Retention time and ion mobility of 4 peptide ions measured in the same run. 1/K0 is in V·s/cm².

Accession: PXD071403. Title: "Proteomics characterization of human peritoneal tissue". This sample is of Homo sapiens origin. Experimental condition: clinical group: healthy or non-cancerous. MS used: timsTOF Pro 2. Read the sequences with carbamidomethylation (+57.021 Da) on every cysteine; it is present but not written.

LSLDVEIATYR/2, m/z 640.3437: 58.8 min, 1/K0 0.933
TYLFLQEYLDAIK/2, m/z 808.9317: 83.8 min, 1/K0 1.082
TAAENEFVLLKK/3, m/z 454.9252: 35.5 min, 1/K0 0.732
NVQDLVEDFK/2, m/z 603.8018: 59.4 min, 1/K0 0.898